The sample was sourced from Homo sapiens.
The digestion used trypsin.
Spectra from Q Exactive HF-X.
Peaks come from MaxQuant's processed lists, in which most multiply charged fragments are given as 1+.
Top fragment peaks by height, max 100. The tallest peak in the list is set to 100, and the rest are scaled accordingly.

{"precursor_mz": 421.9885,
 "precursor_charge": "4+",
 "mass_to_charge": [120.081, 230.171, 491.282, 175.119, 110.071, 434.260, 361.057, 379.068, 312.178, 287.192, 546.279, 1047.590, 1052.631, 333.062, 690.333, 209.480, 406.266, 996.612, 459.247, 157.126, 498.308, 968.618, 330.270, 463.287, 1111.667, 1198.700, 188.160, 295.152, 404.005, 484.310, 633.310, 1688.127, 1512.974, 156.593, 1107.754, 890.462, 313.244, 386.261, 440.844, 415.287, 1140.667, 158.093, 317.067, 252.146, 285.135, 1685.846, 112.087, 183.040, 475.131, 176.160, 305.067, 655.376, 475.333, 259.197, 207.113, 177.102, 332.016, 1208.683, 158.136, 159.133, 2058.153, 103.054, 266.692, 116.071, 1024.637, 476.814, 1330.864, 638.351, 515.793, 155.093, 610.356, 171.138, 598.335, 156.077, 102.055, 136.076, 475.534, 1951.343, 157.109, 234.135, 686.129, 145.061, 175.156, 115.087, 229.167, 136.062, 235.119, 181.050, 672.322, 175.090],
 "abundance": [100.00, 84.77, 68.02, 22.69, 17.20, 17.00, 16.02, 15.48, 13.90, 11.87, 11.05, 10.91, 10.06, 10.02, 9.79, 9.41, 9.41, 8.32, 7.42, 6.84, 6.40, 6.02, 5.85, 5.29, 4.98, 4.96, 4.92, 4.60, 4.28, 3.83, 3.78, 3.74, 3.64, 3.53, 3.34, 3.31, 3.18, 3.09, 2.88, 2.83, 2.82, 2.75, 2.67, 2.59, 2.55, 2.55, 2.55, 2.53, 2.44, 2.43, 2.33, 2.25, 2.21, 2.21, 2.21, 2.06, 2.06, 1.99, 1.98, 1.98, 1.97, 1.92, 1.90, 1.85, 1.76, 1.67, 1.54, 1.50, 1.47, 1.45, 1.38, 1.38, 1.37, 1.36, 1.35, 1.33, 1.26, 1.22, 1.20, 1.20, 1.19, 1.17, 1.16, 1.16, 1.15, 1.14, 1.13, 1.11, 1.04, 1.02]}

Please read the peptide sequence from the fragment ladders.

Precursor record: m/z 421.9885 | charge 4+ | neutral mass 1683.925 Da.

For the y series, read from the C-terminus and start from water plus a proton (19.018):
y1 175.119: +156.101 = R
y2 312.178: +137.059 = H
y3 459.247: +147.069 = F
y4 546.279: +87.032 = S
y5 633.310: +87.031 = S
y6 690.333: +57.023 = G
y7 1047.590: +357.257 = K(+229.16)
Last y ion to MH+: 637.34 = an unassigned stretch

The b ladder begins at 1.007 (a proton) and is read from the N-terminus:
b1 287.192: +286.185 = G with the terminal +229.16
b2 434.260: +147.068 = F
b3 491.282: +57.022 = G
b4 638.351: +147.069 = F
b6 1052.631: +414.280 = perhaps G + K(+229.16) (order unknown)

The peptide [TMT6plex]-GFGFK[TMT6plex]GSSFHR is the match, with a theoretical mass of 1683.925 Da.

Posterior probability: 0.99
Fragment matches: 110.071 = imm H, 112.087 = imm R-NH3, 120.081 = imm F, 145.061 = int(GS), 156.593 = y2++, 157.109 = y1-H2O, 158.093 = y1-NH3, 175.119 = y1, 230.171 = tag ion, 259.197 = a1, 285.135 = int(FH), 287.192 = b1, 295.152 = y2-NH3, 312.178 = y2, 406.266 = a2, 415.287 = int(K[TMT6plex]G), 434.260 = b2, 459.247 = y3, 463.287 = a3, 491.282 = b3, 498.308 = b5++, 546.279 = y4, 610.356 = a4, 633.310 = y5, 638.351 = b4, 672.322 = y6-H2O, 690.333 = y6, 1024.637 = a6, 1047.590 = y7, 1052.631 = b6, 1208.683 = b8-H2O